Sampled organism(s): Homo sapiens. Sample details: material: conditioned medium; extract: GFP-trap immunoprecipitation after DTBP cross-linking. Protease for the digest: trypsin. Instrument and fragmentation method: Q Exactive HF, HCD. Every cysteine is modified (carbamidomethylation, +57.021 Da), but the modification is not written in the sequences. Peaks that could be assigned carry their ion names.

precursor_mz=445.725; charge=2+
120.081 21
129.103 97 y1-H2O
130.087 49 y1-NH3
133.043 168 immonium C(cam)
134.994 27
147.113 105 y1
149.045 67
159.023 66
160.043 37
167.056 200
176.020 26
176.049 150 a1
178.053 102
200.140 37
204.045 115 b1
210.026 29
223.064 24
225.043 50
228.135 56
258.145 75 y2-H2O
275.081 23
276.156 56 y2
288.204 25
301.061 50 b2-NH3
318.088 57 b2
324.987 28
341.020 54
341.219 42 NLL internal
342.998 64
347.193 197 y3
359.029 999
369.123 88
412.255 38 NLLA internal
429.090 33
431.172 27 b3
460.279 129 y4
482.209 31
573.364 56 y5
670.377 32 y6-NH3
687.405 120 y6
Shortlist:
  [Carbamyl]-CNLLAEK: 90%
Elemental formula: C36H63N11O13S; Explained intensity: 43%; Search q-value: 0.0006; Precursor neutral mass: 889.435 Da; Order not fixed by the main ion series: none